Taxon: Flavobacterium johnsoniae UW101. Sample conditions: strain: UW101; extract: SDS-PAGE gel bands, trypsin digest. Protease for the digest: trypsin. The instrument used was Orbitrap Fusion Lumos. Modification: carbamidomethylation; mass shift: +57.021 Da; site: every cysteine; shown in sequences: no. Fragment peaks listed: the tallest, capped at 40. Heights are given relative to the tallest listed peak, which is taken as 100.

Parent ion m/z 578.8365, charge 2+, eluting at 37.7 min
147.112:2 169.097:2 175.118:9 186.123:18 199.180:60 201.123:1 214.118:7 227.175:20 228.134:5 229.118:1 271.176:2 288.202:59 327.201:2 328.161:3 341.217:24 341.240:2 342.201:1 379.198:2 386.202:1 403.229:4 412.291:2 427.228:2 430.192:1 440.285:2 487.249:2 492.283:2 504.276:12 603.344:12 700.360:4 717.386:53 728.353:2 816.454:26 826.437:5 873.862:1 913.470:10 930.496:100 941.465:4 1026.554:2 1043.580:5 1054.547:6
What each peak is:
y1 +R 175.118
y2 +I 288.202
y3 +D 403.229
y4 +T 504.276
y5 +V 603.344
y6 +N 717.386
y7 +V 816.454
y8 +N 930.496
y9 +I 1043.580
b2 +LI 227.175
b3 +N 341.217
b4 +V 440.285
y2-NH3 271.176
y3-NH3 386.202
y4-NH3 487.249
y6-NH3 700.360
y8-NH3 913.470
y9-NH3 1026.554
a2 199.180
a4 412.291
NV-CO internal 186.123
VT internal 201.123
NV internal 214.118
IN internal 228.134
DI internal 229.118
INV internal 327.201
NVN internal 328.161
NVNV internal 427.228
NVTD internal 430.192
Potential peptides:
  LINVNVTDIR (prob. 99%)
Backbone bonds with an ion: 9 of 9
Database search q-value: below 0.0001
Precursor neutral mass: 1155.658 Da
Order not shown by the fragments: none